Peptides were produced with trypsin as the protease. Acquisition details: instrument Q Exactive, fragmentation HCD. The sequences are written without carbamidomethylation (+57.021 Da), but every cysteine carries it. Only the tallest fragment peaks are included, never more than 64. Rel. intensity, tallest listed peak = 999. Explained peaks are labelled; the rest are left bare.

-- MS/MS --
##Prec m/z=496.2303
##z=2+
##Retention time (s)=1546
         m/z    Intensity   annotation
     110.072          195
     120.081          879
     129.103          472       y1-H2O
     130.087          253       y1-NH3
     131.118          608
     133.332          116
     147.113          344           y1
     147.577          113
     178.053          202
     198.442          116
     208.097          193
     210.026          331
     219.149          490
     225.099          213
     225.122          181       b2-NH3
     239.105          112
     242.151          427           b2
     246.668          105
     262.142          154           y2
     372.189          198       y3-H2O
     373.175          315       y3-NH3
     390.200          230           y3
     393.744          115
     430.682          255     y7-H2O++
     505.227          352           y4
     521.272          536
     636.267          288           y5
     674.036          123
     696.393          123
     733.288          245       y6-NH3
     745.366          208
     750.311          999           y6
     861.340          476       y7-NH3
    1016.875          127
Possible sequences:
- LQNMDQDK [99%]
Mods: none; Formula: C39H66N12O16S; Theoretical neutral mass: 990.4440 Da; Explained intensity: 51%; Cleavages seen: 6 of 7; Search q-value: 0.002; Precursor neutral mass: 990.446 Da; Order not shown by the fragments: L1-Q2